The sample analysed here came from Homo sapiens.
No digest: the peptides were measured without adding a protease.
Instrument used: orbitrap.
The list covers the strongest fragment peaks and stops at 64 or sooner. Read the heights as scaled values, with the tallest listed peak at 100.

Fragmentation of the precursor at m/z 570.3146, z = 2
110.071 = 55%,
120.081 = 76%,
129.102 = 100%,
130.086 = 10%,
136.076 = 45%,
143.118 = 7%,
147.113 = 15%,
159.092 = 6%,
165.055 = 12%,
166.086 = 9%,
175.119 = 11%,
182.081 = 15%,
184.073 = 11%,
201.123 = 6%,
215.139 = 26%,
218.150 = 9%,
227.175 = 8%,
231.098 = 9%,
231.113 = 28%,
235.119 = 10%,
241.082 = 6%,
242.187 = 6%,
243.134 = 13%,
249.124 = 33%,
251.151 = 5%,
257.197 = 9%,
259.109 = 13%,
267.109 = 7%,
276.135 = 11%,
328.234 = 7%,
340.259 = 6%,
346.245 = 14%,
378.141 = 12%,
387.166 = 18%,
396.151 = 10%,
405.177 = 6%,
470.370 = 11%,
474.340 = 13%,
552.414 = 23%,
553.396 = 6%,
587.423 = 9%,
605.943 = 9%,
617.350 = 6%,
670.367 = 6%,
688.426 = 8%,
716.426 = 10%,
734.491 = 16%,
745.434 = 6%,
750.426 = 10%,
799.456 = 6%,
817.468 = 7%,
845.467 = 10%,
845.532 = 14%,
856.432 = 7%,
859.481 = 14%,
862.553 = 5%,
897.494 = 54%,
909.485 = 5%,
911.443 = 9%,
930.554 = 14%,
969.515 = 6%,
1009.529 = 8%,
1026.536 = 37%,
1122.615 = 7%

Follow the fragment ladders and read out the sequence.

The precursor sits at m/z 570.3146 with charge 2+, so the neutral mass is 1138.615 Da.

y-ion ladder, read starting at the C-terminus, from H2O plus a proton (19.018):
y1 182.081: +163.063 = Y
y 750.426: +568.345 = a gap that this step does not resolve
y 897.494: +147.068 = F
y 1026.536: +129.042 = E
From the end of the y ladder to the whole peptide (MH+): 113.09 = L/I

b series, read from the N-terminus, beginning at a proton (1.007):
b2 243.134: +242.127 = maybe E + L/I, or K + N; order not shown
b 745.434: +502.300 = a gap that this step does not resolve
b 859.481: +114.047 = N
Between the last b ion and the whole peptide (MH+ - H2O): 262.13 = maybe V + Y; order not shown

Given the precursor mass, the b ion at 745.434 and the y ion at 750.426 break bonds that are 355.23 apart: a gap that this step does not resolve
Given the precursor mass, the b ion at 859.481 and the y ion at 182.081 break bonds that are 99.07 apart: V

Putting the steps together: LEF(355.23 Da)NVY. This is not a full sequence. Leu and Ile weigh the same, so both are written L.

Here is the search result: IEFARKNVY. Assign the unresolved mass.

- ARK: calculated 355.233, observed 355.23
The whole peptide comes to 1138.613 Da, against 1138.615 measured.

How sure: almost certain
Peak assignments: 120.08 [imm F], 136.08 [imm Y], 182.08 [y(1)], 215.14 [a(2)], 243.13 [b(2)], 745.43 [b(6)], 750.43 [y(6)], 859.48 [b(7)], 897.49 [y(7)], 1026.54 [y(8)]
Probable second peptide in the scan: EFQFIKKAK, charge 2, m/z 569.83; its peaks: 147.11 [y(1)], 218.15 [y(2)], 346.25 [y(3)], 405.18 [b(3)], 474.34 [y(4)], 587.42 [y(5)], 734.49 [y(6)], 862.55 [y(7)]